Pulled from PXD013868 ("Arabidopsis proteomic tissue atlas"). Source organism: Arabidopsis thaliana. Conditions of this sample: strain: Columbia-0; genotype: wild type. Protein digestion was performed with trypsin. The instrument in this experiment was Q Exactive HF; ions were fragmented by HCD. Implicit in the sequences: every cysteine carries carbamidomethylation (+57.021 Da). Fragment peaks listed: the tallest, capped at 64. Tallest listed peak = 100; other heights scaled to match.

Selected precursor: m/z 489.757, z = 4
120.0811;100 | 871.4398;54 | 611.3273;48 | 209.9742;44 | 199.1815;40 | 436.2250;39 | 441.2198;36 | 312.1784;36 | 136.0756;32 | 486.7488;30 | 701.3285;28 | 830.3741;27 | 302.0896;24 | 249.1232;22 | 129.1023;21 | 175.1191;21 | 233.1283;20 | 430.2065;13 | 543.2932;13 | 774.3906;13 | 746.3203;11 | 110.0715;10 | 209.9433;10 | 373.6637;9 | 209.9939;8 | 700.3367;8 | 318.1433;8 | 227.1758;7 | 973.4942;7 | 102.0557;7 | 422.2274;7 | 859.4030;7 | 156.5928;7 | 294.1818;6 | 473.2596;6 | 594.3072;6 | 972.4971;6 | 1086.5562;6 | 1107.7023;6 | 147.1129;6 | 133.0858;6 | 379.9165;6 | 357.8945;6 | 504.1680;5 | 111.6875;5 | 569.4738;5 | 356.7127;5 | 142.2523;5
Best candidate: LLDHVHQEIPYGLEHR (99%)
Modifications: none
Formula: C88H134N26O25
Matched intensity: 49%
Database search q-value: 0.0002
Precursor neutral mass: 1954.999 Da
Ion assignments:
120.0811;100 [none] | 871.4398;54 [y7] | 611.3273;48 [y5] | 209.9742;44 [none] | 199.1815;40 [a2] | 436.2250;39 [y7++] | 441.2198;36 [y3] | 312.1784;36 [y2] | 136.0756;32 [Imm-Y] | 486.7488;30 [b8++] | 701.3285;28 [none] | 830.3741;27 [none] | 302.0896;24 [none] | 249.1232;22 [none] | 129.1023;21 [none] | 175.1191;21 [y1] | 233.1283;20 [none] | 430.2065;13 [none] | 543.2932;13 [b9++] | 774.3906;13 [y6] | 746.3203;11 [none] | 110.0715;10 [Imm-H] | 209.9433;10 [none] | 373.6637;9 [none] | 209.9939;8 [none] | 700.3367;8 [none] | 318.1433;8 [int. PYG] | 227.1758;7 [b2] | 973.4942;7 [b8 M+1] | 102.0557;7 [Imm-E] | 422.2274;7 [b7++] | 859.4030;7 [none] | 156.5928;7 [y2++] | 294.1818;6 [none] | 473.2596;6 [none] | 594.3072;6 [none] | 972.4971;6 [b8] | 1086.5562;6 [none] | 1107.7023;6 [none] | 147.1129;6 [none] | 133.0858;6 [none] | 379.9165;6 [none] | 357.8945;6 [none] | 504.1680;5 [none] | 111.6875;5 [none] | 569.4738;5 [none] | 356.7127;5 [none] | 142.2523;5 [none]